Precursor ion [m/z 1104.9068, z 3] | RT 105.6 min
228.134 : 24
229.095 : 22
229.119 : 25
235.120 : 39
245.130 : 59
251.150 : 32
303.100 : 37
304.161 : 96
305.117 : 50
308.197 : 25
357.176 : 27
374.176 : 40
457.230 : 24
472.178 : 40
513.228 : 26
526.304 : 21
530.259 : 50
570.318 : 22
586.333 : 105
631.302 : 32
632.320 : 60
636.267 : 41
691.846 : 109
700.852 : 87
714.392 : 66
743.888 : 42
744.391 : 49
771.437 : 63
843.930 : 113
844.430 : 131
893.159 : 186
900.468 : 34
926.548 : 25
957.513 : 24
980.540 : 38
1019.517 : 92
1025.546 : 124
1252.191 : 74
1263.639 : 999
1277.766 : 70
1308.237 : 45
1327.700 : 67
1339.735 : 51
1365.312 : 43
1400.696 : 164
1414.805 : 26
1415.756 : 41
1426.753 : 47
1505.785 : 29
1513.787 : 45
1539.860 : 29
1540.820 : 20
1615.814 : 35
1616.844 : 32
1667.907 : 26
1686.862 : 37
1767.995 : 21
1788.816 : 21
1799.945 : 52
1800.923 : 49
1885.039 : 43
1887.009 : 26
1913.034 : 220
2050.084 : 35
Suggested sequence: MLEFDPAQRITLAEALLHPFFAGLTPEER, probability 99%
Elemental formula: C152H234N38O43S
Calculated mass: 3311.7013 Da
Share of listed intensity explained: 66%
Backbone bonds with an ion: 15 of 28
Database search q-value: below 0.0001
Identified fragments: y2 = 304.16 | y4 = 530.26 | y5 = 631.30 | y6 = 744.39 | y9 = 1019.52 | y11 = 1263.64 | y11^2 = 632.32 | y12 = 1400.70 | y12^2 = 700.85 | y13 = 1513.79 | b2 = 245.13 | b3 = 374.18 | b5 = 636.27 | b12 = 1415.76 | b13^2 = 743.89 | b14 = 1615.81 | b15 = 1686.86 | b15^2 = 843.93 | b16 = 1799.95 | b16^2 = 900.47 | b17 = 1913.03 | b18 = 2050.08 | b18^2 = 1025.55 | y4-NH3 = 513.23 | y12-H2O^2 = 691.85 | a17 = 1885.04 | int. HP = 235.12 | int. LH = 251.15 | b15^2 iso1 = 844.43

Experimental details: The sample comes from Mus musculus. The sample: material: nuclear extract; extract: GFP-trap immunoprecipitate. Digestion was done with trypsin. Fragmentation by HCD; spectra measured on Q Exactive HF-X.